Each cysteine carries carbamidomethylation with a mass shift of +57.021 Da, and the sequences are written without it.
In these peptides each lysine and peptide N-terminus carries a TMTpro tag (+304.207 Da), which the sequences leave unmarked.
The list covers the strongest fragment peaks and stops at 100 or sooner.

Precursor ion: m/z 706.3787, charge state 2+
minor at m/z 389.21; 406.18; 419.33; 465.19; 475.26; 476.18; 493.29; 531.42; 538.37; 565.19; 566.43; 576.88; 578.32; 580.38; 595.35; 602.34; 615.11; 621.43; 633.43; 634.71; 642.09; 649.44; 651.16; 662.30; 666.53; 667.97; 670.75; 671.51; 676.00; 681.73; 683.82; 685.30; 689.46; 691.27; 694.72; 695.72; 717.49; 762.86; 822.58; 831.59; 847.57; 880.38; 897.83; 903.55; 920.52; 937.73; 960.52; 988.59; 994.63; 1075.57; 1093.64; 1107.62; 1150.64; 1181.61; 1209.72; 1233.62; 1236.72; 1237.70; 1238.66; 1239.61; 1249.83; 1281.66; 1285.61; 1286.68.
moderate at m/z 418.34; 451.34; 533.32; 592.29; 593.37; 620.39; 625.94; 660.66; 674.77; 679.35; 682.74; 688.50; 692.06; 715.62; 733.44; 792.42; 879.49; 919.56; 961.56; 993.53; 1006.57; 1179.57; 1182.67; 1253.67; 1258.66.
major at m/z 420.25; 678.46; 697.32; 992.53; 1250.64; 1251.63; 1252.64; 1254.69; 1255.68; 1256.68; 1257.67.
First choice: DLSIWSSGSR
Match probability: 0.99
Formula: C55[13C]7H99N15[15N]2O20; Precursor error: +0.0 ppm; Intensity explained: 30%; Cleavages seen: 9 of 9; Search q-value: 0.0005; Source protein: MAP kinase-activating death domain protein (MADD, Q8WXG6); Protein positions: 1427-1436; Precursor neutral mass: 1410.743 Da; Order taken from the database: none
Assignments: 389.21 = y(4)-17; 406.18 = y(4); 420.25 = b(1); 475.26 = y(5)-18; 493.29 = y(5); 533.32 = b(2); 592.29 = a(3); 602.34 = b(3)-18; 620.39 = b(3); 621.43 = b(3) isotope; 662.30 = y(6)-17; 679.35 = y(6); 697.32 = p-18(2+); 733.44 = b(4); 792.42 = y(7); 879.49 = y(8); 880.38 = y(8) isotope; 919.56 = b(5); 920.52 = b(5) isotope; 988.59 = b(6)-18; 992.53 = y(9); 993.53 = y(9) isotope; 1006.57 = b(6); 1075.57 = b(7)-18; 1093.64 = b(7); 1150.64 = b(8); 1237.70 = b(9); 1238.66 = b(9) isotope

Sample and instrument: Sampled organism(s): Homo sapiens. Sample conditions: material: retina (macular punch inferior to fovea); mixed in multiplex: post-mortem interval 12 h and 18 h, 7 donors; fraction: high pH fraction 29% acetonitrile. Proteins were proteolysed with trypsin. The instrument in this experiment was Orbitrap Eclipse; ions were fragmented by CID. Fragment m/z values are accurate only to about 0.5.